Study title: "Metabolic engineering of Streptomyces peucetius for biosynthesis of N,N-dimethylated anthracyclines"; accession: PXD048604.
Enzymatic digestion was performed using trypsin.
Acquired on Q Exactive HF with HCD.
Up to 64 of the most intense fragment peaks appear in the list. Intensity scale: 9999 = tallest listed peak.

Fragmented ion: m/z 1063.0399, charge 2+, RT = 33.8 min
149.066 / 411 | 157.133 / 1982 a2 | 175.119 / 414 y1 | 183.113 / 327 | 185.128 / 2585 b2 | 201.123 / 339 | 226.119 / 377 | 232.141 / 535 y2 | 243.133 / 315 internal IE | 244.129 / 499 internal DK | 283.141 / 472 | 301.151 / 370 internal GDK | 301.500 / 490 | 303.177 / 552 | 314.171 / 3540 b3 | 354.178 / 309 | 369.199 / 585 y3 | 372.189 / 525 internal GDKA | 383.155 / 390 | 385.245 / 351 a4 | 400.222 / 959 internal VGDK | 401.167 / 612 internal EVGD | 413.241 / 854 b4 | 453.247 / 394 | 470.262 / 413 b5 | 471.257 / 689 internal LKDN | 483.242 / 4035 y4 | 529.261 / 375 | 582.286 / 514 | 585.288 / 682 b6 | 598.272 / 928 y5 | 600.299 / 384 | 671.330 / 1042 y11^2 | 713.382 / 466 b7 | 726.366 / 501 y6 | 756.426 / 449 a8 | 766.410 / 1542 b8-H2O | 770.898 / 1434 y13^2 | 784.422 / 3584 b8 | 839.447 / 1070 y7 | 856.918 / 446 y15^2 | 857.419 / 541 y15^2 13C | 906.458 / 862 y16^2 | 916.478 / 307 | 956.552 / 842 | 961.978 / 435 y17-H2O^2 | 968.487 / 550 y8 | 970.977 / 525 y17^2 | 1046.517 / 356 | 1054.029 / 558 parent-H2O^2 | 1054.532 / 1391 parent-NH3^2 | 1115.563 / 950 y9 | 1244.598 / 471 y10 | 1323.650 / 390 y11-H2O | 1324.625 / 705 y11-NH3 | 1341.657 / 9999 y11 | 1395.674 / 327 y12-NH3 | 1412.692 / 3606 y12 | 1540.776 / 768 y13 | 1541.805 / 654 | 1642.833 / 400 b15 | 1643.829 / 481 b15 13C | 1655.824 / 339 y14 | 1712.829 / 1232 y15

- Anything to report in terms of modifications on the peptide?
  None.

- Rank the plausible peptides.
  AIEVGDKAPEFELKDNHGR
Match probability: 0.99